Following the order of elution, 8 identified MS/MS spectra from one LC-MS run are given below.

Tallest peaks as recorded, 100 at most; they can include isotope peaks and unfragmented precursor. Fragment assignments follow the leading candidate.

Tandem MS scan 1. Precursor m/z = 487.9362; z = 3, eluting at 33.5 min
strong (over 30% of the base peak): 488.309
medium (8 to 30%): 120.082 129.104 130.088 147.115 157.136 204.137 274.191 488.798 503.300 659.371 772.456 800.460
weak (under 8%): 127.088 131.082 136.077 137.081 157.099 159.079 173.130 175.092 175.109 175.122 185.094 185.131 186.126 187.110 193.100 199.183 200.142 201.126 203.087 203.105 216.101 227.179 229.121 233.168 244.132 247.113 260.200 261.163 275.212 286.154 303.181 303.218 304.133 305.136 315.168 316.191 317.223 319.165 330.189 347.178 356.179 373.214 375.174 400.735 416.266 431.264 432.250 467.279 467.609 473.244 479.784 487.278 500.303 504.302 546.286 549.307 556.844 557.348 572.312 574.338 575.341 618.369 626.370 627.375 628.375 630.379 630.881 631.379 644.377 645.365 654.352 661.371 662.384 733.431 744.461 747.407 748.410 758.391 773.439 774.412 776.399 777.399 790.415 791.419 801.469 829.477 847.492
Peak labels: y1 +R (175.122) | y2 +Q (303.181) | y3 +L (416.266) | y4 +S (503.300) | y5 +A (574.338) | y6 +S (661.371) | y7 +D (776.399) | b2 +TN (216.101) | b4 +KE (473.244) | b5 +V (572.312) | y2-NH3 (286.154) | y7-H2O (758.391) | y4 M+1 (504.302) | y5 M+1 (575.341) | y7 M+1 (777.399)
Interpretation: TNKEVLDSASLQR isolated at M+1 (confidence 0.99)

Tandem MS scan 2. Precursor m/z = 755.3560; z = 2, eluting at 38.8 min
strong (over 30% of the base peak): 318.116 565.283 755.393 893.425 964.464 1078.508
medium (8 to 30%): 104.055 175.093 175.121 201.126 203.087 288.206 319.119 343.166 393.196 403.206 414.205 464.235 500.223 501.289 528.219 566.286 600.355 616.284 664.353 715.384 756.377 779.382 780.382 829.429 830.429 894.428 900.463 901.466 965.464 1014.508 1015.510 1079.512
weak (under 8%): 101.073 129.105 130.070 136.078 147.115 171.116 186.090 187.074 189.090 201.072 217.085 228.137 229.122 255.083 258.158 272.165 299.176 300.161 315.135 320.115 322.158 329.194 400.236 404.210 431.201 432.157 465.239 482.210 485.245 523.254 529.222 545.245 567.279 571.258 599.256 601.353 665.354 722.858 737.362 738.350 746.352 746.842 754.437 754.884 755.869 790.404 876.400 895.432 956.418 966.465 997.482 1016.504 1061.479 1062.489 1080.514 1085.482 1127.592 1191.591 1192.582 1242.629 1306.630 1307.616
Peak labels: y1 +R (175.121) | y2 +M(ox) (322.158) | y3 +A (393.196) | y4 +A (464.235) | y5 +T (565.283) | y6 +V (664.353) | y7 +D (779.382) | y8 +N (893.425) | y9 +A (964.464) | y10 +N (1078.508) | y11 +L (1191.591) | y12 +D (1306.630) | b2 +MA (203.087) | b3 +D (318.116) | b4 +L (431.201) | b5 +N (545.245) | b6 +A (616.284) | y2-CH4SO (258.158) | y3-CH4SO (329.194) | y4-CH4SO (400.236) | y6-CH4SO (600.355) | y7-CH4SO (715.384) | y8-CH4SO (829.429) | y8-NH3 (876.400) | y9-CH4SO (900.463) | y10-CH4SO (1014.508) | y10-NH3 (1061.479) | y11-CH4SO (1127.592) | y12-CH4SO (1242.629) | b5-NH3 (528.219) | b6-NH3 (599.256) | a2 (175.093) | a4 (403.206) | p-CH4SO++ (722.858) | int. NA (186.090) | int. AD (187.074) | int. VT (201.126) | int. LN (228.137) | int. DL (229.122) | int. VTA (272.165) | int. LNA (299.176) | int. ADL (300.161) | int. DLN (343.166) | int. ADLN (414.205) | imm M (104.055) | b3 M+1 (319.119) | a4 M+1 (404.210) | y4 M+1 (465.239) | b5-NH3 M+1 (529.222) | y5 M+1 (566.286) | y6-CH4SO M+1 (601.353) | y6 M+1 (665.354) | y7 M+1 (780.382) | y8-CH4SO M+1 (830.429) | y8 M+1 (894.428) | y8 M+2 (895.432) | y9-CH4SO M+1 (901.466) | y9 M+1 (965.464) | y9 M+2 (966.465) | y10-CH4SO M+1 (1015.510) | y10-NH3 M+1 (1062.489) | y10 M+1 (1079.512) | y10 M+2 (1080.514)
Interpretation: MADLNANDVTAAM(ox)R isolated at M+1 (confidence 0.99)

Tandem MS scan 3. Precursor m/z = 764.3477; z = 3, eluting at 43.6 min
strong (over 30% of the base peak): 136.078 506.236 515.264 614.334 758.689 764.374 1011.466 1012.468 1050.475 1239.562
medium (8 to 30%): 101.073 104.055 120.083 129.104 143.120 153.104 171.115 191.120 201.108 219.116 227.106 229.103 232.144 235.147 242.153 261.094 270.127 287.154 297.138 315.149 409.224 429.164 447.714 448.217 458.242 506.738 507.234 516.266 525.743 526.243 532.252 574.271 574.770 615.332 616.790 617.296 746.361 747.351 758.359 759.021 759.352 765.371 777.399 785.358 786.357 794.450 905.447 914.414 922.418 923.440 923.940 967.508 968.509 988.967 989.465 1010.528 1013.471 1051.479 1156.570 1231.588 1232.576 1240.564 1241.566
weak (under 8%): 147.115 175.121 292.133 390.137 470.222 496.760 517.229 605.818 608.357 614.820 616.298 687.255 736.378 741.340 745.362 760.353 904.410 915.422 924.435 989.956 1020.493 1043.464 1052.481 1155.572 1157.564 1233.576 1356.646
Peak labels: y1 +R (175.121) | y3 +AY (409.224) | y7 (914.414) | y8 +P (1011.466) | y8++ (506.236) | y10 +PM (1239.562) | b8 (922.418) | b9 +Q (1050.475) | b9++ (525.743) | b10++ +P (574.271) | b7-H2O (741.340) | b8-H2O (904.410) | b9-NH3++ (517.229) | a2 (235.147) | imm Q (101.073) | imm M (104.055) | imm F (120.083) | imm Y (136.078) | y8++ M+1 (506.738) | y8++ M+2 (507.234) | b9++ M+1 (526.243) | b10++ M+1 (574.770) | y7 M+1 (915.422) | y8 M+1 (1012.468) | y8 M+2 (1013.471) | b9 M+1 (1051.479) | b9 M+2 (1052.481) | y10 M+1 (1240.564) | y10 M+2 (1241.566)
Interpretation: YVGHSNTYQPMPENFDAYR isolated at M+2 (confidence 0.99)

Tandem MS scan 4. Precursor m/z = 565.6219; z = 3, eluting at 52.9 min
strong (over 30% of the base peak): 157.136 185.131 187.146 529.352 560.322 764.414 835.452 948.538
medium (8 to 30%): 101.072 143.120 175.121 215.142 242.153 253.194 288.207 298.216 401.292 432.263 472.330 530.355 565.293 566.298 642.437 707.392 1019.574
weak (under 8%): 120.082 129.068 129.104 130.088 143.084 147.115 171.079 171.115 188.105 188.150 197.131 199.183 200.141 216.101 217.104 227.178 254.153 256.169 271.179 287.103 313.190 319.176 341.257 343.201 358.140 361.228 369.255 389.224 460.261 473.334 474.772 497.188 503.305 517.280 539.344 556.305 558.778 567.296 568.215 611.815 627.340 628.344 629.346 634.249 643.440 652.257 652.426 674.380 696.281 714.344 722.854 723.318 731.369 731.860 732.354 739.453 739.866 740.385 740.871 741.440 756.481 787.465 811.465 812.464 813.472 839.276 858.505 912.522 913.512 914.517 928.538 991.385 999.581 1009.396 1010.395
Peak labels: y1 +R (175.121) | y2 +L (288.207) | y3 +L (401.292) | y4 +A (472.330) | y5 +G (529.352) | y6 +I (642.437) | y7 +N (756.481) | y9 +GD (928.538) | b2 +TL (215.142) | b4 +EE(al) (497.188) | b6 +AQ (696.281) | y2-NH3 (271.179) | y7-NH3 (739.453) | y14-H2O++ (731.860) | b2-H2O (197.131) | a2 (187.146) | int. IGA (242.153) | int. GDN (287.103) | int. ALL (298.216) | int. AGDN (358.140) | imm Q (101.072) | a2 M+1 (188.150) | y4 M+1 (473.334) | y5 M+1 (530.355) | y6 M+1 (643.440)
Interpretation: TLEEAQAGDNIGALLR with an aluminium ion in place of three protons (+23.958 Da); the site is not settled (confidence 0.90)

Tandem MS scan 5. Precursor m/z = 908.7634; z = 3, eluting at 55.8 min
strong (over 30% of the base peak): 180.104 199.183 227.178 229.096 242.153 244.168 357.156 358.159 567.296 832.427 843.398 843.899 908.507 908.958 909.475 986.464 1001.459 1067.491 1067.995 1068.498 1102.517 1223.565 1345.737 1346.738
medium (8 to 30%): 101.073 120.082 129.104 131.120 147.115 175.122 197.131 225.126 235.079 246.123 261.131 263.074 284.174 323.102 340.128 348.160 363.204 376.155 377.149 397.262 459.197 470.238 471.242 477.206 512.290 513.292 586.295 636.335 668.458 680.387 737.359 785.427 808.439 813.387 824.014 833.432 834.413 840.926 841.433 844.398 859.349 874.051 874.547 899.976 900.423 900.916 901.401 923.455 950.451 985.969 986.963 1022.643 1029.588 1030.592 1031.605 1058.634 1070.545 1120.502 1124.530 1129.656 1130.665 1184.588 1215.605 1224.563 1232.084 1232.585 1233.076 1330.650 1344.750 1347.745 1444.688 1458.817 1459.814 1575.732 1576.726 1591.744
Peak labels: y1 +R (175.122) | y4 +FWQ (636.335) | y10 (1223.565) | y12++ +HL (737.359) | y14++ +PD (843.398) | y16++ +VD (950.451) | y17++ +A (985.969) | y18++ +Y (1067.491) | y21++ +DTI (1232.084) | b2 +IM(ox) (261.131) | b3 +D (376.155) | b4 +T (477.206) | b2-CH4SO (197.131) | b4-H2O (459.197) | a3 (348.160) | imm Q (101.073) | imm F (120.082) | y14++ M+1 (843.899) | y14++ M+2 (844.398) | y17++ M+1 (986.464) | y17++ M+2 (986.963) | y18++ M+1 (1067.995) | y18++ M+2 (1068.498) | y10 M+1 (1224.563) | y21++ M+1 (1232.585) | y21++ M+2 (1233.076)
Interpretation: IM(ox)DTIYAVDPDHLGENATDFWQR isolated at M+1 (confidence 0.99)

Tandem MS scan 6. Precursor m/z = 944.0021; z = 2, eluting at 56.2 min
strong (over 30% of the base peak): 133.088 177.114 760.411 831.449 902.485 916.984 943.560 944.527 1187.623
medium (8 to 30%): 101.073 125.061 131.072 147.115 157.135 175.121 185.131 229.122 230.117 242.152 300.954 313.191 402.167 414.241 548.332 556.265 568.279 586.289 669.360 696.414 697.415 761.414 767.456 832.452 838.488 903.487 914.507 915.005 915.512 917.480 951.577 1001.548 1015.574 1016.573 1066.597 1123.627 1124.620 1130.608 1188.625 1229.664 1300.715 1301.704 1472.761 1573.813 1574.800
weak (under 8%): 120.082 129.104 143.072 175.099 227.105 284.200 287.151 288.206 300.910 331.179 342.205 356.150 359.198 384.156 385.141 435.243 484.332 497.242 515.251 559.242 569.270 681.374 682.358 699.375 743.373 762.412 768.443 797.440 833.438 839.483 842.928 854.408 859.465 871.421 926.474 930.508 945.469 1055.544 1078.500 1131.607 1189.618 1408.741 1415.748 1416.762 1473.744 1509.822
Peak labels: y1 +R (175.121) | y2 +I (288.206) | y3 +M(ox) (435.243) | y4 +L (548.332) | y6 +PD (760.411) | y7 +A (831.449) | y8 +A (902.485) | y9 +L (1015.574) | y10 +D (1130.608) | y11 +G (1187.623) | y12 +L (1300.715) | y13 +D (1415.748) | y14 +G (1472.761) | y15 +T (1573.813) | b2 +AL (185.131) | b3 +Q (313.191) | b4 +T (414.241) | b6 +GD (586.289) | b7 +L (699.375) | b9 +GD (871.421) | b11 +LA (1055.544) | y4-CH4SO (484.332) | y6-CH4SO (696.414) | y6-NH3 (743.373) | y7-CH4SO (767.456) | y8-CH4SO (838.488) | y9-CH4SO (951.577) | y10-CH4SO (1066.597) | y11-CH4SO (1123.627) | y16-NH3++ (842.928) | b6-H2O (568.279) | b6-NH3 (569.270) | b7-H2O (681.374) | b7-NH3 (682.358) | b9-NH3 (854.408) | a2 (157.135) | int. QTGD (402.167) | imm Q (101.073) | y6-CH4SO M+1 (697.415) | y6 M+1 (761.414) | y6 M+2 (762.412) | y7 M+1 (832.452) | y8 M+1 (903.487) | y9 M+1 (1016.573) | y10 M+1 (1131.607) | y11 M+1 (1188.625) | y11 M+2 (1189.618) | y13 M+1 (1416.762)
Interpretation: ALQTGDLGDLAAPDLM(ox)IR isolated at M+1 (confidence 0.99)

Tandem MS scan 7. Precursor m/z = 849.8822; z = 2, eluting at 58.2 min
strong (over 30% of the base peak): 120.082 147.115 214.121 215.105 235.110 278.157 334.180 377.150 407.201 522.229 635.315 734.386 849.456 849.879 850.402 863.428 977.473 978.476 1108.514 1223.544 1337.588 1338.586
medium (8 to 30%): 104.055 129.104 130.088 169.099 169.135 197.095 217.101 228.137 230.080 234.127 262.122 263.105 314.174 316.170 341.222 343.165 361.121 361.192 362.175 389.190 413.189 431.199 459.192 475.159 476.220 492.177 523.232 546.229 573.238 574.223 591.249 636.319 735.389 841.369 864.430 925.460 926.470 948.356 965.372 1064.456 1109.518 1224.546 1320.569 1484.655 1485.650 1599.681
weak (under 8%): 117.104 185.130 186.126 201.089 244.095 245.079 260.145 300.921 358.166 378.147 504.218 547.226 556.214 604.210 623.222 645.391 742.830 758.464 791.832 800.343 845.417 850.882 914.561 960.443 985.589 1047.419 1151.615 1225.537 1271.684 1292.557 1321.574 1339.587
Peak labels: y1 +K (147.115) | y2 +M (278.157) | y3 +E (407.201) | y4 +D (522.229) | y5 +I (635.315) | y6 +V (734.386) | y7 +E (863.428) | y8 +N (977.473) | y9 +M (1108.514) | y10 +D (1223.544) | y11 +N (1337.588) | y12 +F (1484.655) | y12++ (742.830) | y13 +N(deam) (1599.681) | y13++ (800.343) | b2 +VN(deam) (215.105) | b3 +F (362.175) | b4 +N (476.220) | b5 +D (591.249) | b8 +MNE (965.372) | b9 +V (1064.456) | b11 +ID (1292.557) | y1-H2O (129.104) | y1-NH3 (130.088) | y2-H2O (260.145) | y3-H2O (389.190) | y4-H2O (504.218) | y7-H2O (845.417) | y8-NH3 (960.443) | y11-NH3 (1320.569) | y13-NH3++ (791.832) | b2-H2O (197.095) | b4-NH3 (459.192) | b5-H2O (573.238) | b5-NH3 (574.223) | b8-NH3 (948.356) | b9-NH3 (1047.419) | a3 (334.180) | p-NH3++ (841.369) | p++ (849.879) | int. ND (230.080) | int. FN-CO (234.127) | int. N(deam)F-CO (235.110) | int. NE (244.095) | int. DE (245.079) | int. FN (262.122) | int. N(deam)F (263.105) | int. NEV (343.165) | int. IDE (358.166) | int. NDM (361.121) | int. N(deam)FN (377.150) | int. N(deam)FND (492.177) | imm M (104.055) | imm F (120.082) | y4 M+1 (523.232) | y5 M+1 (636.319) | y6 M+1 (735.389) | y7 M+1 (864.430) | y8 M+1 (978.476) | y9 M+1 (1109.518) | y10 M+1 (1224.546) | y11-NH3 M+1 (1321.574) | y11 M+1 (1338.586) | y11 M+2 (1339.587) | y12 M+1 (1485.650)
Interpretation: VN(deam)FNDMNEVIDEMK (confidence 0.98)

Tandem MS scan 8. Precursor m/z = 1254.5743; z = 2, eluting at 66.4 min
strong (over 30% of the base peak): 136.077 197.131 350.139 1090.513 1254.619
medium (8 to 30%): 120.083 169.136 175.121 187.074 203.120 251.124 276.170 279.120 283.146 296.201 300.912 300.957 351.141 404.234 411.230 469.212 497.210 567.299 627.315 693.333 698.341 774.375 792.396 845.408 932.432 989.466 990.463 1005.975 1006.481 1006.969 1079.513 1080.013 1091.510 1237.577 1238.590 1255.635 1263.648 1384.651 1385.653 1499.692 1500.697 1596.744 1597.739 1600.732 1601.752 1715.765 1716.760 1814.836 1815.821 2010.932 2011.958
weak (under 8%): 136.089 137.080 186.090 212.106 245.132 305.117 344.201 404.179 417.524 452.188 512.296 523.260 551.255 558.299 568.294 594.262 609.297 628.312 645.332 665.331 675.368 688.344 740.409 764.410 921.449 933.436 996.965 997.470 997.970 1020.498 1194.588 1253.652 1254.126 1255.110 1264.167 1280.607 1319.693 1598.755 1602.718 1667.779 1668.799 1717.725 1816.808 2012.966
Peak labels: y1 +R (175.121) | y2 +T (276.170) | y4 +GA (404.234) | y5 +Y (567.299) | y6 +M (698.341) | y7 +F (845.408) | y8 +S (932.432) | y9 +G (989.466) | y10 +T (1090.513) | y11 +F (1237.577) | y12 +F (1384.651) | y13 +D (1499.692) | y14 +T (1600.732) | y15 +D (1715.765) | y16 +V (1814.836) | y18 +PV (2010.932) | y18++ (1005.975) | y19++ +F (1079.513) | b2 +GE (187.074) | b3 +Y (350.139) | b4 +F (497.210) | b5 +P (594.262) | b6 +V (693.333) | b7 +V (792.396) | y18-H2O++ (996.965) | y18-NH3++ (997.470) | a4 (469.212) | a7 (764.410) | int. PV-CO (169.136) | int. PV (197.131) | int. FP (245.132) | int. FM-CO (251.124) | int. FM (279.120) | int. PVV (296.201) | int. FPV (344.201) | int. PVVD (411.230) | imm F (120.083) | imm Y (136.077) | imm Y M+1 (137.080) | b3 M+1 (351.141) | y8 M+1 (933.436) | y9 M+1 (990.463) | y18-NH3++ M+1 (997.970) | y18++ M+1 (1006.481) | y19++ M+1 (1080.013) | y10 M+1 (1091.510) | y11 M+1 (1238.590) | y12 M+1 (1385.653) | y13 M+1 (1500.697) | y15 M+1 (1716.760)
Interpretation: GEYFPVVDTDFFTGSFMYGATR isolated at M+1 (confidence 0.90)

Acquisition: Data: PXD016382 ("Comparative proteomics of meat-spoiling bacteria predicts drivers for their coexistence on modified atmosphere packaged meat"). Conditions of this sample: material: bacterial cells; medium: meat simulation medium; time: exponential growth phase. Proteolysis: trypsin. Measured on Q Exactive HF-X (HCD).